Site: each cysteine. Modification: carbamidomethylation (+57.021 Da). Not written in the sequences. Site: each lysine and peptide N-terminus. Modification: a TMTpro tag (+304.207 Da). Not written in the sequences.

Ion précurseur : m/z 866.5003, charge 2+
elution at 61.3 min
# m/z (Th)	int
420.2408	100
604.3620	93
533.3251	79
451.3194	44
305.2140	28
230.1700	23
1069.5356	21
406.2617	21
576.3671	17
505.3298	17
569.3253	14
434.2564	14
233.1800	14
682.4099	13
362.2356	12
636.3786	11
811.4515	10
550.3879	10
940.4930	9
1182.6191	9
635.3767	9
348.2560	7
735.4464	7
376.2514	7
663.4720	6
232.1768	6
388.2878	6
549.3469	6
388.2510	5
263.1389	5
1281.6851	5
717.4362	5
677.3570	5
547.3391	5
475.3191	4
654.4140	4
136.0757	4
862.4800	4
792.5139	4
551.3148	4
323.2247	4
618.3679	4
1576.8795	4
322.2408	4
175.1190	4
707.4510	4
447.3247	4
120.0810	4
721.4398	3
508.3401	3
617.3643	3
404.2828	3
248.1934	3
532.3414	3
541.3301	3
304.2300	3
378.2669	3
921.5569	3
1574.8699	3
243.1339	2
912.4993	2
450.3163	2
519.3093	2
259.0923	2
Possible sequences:
1. TYLEEELVK: good, 90%
Elemental formula: C67[13C]14H132N12[15N]4O24 | Calculated monoisotopic mass: 1730.9951 Da | Intensity explained: 30% | Backbone bonds with an ion: 8 of 8 | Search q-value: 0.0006 | Protein: Inositol-trisphosphate 3-kinase C (Itpkc, Q80ZG2) | Order not fixed by the main ion series: none
Annotation: 136.0757: immonium Y, 305.2140: whole tag, 378.2669: a1+, 388.2510: y4-NH3++, 406.2617: b1+, 451.3194: y1+, 541.3301: a2+, 550.3879: y2+, 551.3148: b2-H2O+, 569.3253: b2+, 654.4140: a3+, 663.4720: y3+, 682.4099: b3+, 792.5139: y4+, 811.4515: b4+, 912.4993: a5+, 921.5569: y5+, 940.4930: b5+, 1069.5356: b6+, 1182.6191: b7+, 1281.6851: b8+

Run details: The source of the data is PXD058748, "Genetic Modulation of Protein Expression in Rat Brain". The sample was obtained from Rattus norvegicus. Sample details: material: whole brain. The protease here was trypsin. MS2 spectra: HCD, acquired on Orbitrap Fusion.